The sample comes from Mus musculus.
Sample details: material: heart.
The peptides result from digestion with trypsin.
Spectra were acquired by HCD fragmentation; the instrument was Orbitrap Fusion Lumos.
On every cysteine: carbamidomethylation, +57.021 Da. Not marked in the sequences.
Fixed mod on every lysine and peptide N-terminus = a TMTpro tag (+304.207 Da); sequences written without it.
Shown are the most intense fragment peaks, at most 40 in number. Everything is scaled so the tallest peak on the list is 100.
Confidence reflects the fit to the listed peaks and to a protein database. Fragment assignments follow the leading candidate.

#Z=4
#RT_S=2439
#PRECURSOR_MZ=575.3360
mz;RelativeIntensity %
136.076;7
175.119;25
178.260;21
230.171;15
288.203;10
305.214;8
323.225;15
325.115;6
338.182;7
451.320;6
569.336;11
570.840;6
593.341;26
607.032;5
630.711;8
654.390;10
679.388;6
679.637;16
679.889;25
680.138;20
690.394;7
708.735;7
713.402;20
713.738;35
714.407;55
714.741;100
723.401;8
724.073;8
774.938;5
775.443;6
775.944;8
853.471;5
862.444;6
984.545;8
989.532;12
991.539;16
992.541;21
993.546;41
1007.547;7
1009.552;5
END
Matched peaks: 175.119 is y1 +R, 338.182 is y2 +Y, 593.341 is y5 +IAA, 570.840 is y7++ +KD, 569.336 is b6+++, 607.032 is b7+++ +I, 630.711 is b8+++ +A, 654.390 is b9+++ +A, 136.076 is imm Y, 305.214 is tag ion
Sequence: EKYEKDIAAYR (95%)
Modifications: only the fixed ones | Molecular formula: C86[13C]21H171N19[15N]6O29 | Explained intensity: 18% | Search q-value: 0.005